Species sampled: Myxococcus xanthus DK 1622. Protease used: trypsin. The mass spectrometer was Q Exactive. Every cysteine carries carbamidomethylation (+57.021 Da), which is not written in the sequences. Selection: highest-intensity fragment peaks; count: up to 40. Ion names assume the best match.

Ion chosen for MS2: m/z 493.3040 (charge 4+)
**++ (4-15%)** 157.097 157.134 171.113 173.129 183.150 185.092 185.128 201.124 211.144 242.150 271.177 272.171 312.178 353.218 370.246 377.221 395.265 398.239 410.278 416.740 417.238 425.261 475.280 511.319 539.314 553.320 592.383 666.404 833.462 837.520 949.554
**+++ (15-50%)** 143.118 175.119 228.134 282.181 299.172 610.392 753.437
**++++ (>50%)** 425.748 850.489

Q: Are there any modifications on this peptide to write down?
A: No, nothing to report.

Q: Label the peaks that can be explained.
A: y1 +R (175.12) | y2 +H (312.18) | y3 +I (425.26) | y4 +Q (553.32) | y5 +L (666.40) | y6 +S (753.44) | y6^2 (377.22) | y7 +P (850.49) | y7^2 (425.75) | y8 +V (949.55) | y8^2 (475.28) | b2 +VT (201.12) | b6 (610.39) | b9 +LGG (837.52) | b11^2 +LA (511.32) | y7-NH3 (833.46) | y7-H2O^2 (416.74) | y7-NH3^2 (417.24) | b6-H2O (592.38) | a2 (173.13) | internal-LG-CO (143.12) | internal-PS-CO (157.10) | internal-LA-CO (157.13) | internal-LG (171.11) | internal-PL-CO (183.15) | internal-PS (185.09) | internal-LA (185.13) | internal-PL (211.14) | internal-LGG (228.13) | internal-LQ (242.15) | internal-PLA (282.18) | internal-ALGG (299.17) | internal-PLAL (395.27) | internal-KPLA (410.28)

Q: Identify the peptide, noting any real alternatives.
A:
- VTKPLALGGLAVPSLQIHR 0.99

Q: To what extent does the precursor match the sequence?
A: Calculation gives m/z 493.3032, hence an error of +1.6 ppm.

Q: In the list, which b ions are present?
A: b2, b6, b9 and b11.